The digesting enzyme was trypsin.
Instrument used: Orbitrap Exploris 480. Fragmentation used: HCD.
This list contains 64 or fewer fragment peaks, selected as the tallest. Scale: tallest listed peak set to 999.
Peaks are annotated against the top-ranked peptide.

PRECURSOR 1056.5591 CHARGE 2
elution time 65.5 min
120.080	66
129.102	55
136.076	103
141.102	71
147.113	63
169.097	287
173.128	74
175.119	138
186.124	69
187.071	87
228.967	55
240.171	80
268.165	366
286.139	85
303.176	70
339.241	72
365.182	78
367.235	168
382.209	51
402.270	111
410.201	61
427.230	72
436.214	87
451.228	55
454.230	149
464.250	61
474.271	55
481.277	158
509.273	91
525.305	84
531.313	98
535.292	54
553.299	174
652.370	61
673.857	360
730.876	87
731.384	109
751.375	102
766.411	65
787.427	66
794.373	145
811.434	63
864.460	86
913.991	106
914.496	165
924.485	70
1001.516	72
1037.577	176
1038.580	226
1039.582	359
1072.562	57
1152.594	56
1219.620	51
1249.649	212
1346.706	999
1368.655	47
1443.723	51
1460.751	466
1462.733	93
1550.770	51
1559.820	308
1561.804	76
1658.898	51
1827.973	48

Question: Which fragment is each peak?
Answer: y1 (175.119), y4 (474.271), y7 (787.427), y8 (924.485), y9 (1037.577), y10 (1152.594), y11 (1249.649), y12 (1346.706), y12^2 (673.857), y13 (1460.751), y13^2 (730.876), y14 (1559.820), y15 (1658.898), y17^2 (913.991), b2 (187.071), b3 (286.139), b5 (454.230), b6 (553.299), b7 (652.370), b8 (766.411), y13-17 (1443.723), b4-18 (365.182), b5-18 (436.214), b6-18 (535.292), a6 (525.305), internal-PA-28 (141.102), internal-PA (169.097), internal-VPA (268.165), internal-VPAV (367.235), internal-HAIE (451.228), internal-PAVVN (481.277), y13^2+i (731.384), y17^2+i (914.496), y9+i (1038.580)

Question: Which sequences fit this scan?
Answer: EGVPAVVNPPDLHAIEEAVR
Posterior probability: 0.99

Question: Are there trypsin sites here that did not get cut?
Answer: Zero.

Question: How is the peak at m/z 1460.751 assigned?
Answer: m/z 1460.751 corresponds to y13, i.e. the last 13 residues (NPPDLHAIEEAVR), charge 1+.

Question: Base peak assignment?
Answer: The peak at m/z 1346.706 is assigned to y12, which represents the last 12 residues (PPDLHAIEEAVR), charge 1+.